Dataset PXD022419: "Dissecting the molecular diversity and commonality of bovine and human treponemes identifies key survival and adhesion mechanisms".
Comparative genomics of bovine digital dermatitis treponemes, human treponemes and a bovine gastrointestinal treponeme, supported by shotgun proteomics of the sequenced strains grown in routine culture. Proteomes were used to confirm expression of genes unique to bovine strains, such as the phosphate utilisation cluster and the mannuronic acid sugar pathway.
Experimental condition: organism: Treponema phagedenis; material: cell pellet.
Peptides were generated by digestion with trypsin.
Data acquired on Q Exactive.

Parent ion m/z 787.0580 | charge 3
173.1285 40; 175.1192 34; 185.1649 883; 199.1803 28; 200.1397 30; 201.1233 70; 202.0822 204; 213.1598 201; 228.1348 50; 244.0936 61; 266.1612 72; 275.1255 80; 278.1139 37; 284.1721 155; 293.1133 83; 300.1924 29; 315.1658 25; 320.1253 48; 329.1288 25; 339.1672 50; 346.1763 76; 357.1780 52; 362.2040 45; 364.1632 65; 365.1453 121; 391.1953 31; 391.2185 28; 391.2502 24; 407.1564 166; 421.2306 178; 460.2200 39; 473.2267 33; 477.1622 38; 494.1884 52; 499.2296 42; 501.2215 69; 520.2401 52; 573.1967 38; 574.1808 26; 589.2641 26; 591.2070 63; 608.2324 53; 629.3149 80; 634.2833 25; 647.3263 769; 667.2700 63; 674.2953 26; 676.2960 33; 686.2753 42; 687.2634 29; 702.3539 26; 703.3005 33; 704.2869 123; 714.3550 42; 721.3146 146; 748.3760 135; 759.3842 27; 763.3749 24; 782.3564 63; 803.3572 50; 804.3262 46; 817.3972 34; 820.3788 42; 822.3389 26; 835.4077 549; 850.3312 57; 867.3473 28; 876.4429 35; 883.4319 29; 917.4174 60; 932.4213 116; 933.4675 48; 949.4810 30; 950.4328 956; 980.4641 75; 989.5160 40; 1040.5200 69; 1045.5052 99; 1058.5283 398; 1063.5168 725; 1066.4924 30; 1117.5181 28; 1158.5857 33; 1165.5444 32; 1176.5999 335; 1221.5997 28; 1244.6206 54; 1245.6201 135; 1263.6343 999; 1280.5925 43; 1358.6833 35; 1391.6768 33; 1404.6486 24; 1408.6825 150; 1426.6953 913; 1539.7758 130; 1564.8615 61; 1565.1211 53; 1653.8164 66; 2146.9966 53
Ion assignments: 173.13 int IS-CO, 185.16 a2, 200.14 int NL-CO, 201.12 int IS, 202.08 int SN, 213.16 b2, 228.13 int NL, 244.09 int EN, 266.16 y2-H2O, 275.13 int HH, 278.11 int NY, 284.17 y2, 293.11 int YE, 300.19 b3, 315.17 int ISN, 339.17 int ENL-H2O, 357.18 int ENL, 364.16 int PEH, 365.15 int SNY, 391.20 int NLY, 407.16 int NYE, 421.23 y3, 494.19 int SNYE, 501.22 int PEHH, 520.24 int YENL, 629.31 y5-H2O, 647.33 y5, 748.38 y6, 803.36 b7-NH3, 817.40 y7-H2O, 820.38 b7, 835.41 y7, 883.43 y15-NH3++, 932.42 y8-H2O, 933.47 b8, 950.43 y8, 1045.51 y9-H2O, 1063.52 y9, 1158.59 y10-H2O, 1165.54 b10-H2O, 1176.60 y10, 1245.62 y11-H2O, 1263.63 y11, 1408.68 y12-H2O, 1426.70 y12, 1539.78 y13, 1653.82 y14, 2147.00 y18
Match: VISNYENLYSLIDSTPEHHK
Chance of being right: 0.99
Not ruled out: none in contention
Modified residues: none | Molecular formula: C105H159N27O35 | Theoretical neutral mass: 2358.1492 Da | Error: +1.3 ppm | Explained intensity: 78% | Cleavages seen: 14 of 19 | Protein match: Uncharacterized protein (FUT82_05430, A0A0B7GX56) | Residues whose order the peaks leave open: V1-I2, N4-E6, P16-E17, H19-K20